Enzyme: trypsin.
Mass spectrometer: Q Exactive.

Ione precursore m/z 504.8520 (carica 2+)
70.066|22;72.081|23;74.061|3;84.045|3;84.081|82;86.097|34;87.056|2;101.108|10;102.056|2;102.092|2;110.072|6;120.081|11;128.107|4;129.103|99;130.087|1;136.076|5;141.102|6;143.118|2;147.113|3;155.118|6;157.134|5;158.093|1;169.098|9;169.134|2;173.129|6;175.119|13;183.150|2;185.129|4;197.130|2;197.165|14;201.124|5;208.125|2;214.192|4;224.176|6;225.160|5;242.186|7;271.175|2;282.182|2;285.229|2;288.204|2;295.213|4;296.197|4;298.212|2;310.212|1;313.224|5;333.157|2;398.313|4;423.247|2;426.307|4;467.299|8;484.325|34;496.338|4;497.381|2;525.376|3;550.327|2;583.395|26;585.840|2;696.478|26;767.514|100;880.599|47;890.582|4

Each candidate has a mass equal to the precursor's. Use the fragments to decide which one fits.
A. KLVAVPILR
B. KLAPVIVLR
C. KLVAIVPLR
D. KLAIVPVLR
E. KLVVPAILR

Option D.

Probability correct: 99%
Peak annotations: 767.514: y(7)+ | 84.081: imm. K-NH3 | 880.599: y(8)+ | 86.097: imm. L/I | 484.325: y(4)+ | 583.395: y(5)+ | 696.478: y(6)+ | 72.081: imm. V | 70.066: imm. P | 175.119: y(1)+ | 101.108: a(1)+ | 467.299: y(4)-NH3+ | 242.186: b(2)+ | 224.176: b(2)-H2O+ | 225.160: b(2)-NH3+ | 313.224: b(3)+ | 157.134: LA-CO internal | 398.313: a(4)+ | 185.129: LA internal | 296.197: b(3)-NH3+ | 295.213: b(3)-H2O+ | 426.307: b(4)+ | 214.192: a(2)+ | 496.338: prec-NH3++ | 525.376: b(5)+ | 298.212: LAI internal | 497.381: a(5)+ | 285.229: a(3)+ | 271.175: y(2)-NH3+ | 288.204: y(2)+ | 197.130: VP internal | 169.134: VP-CO internal | 310.212: IVP internal | 158.093: y(1)-NH3+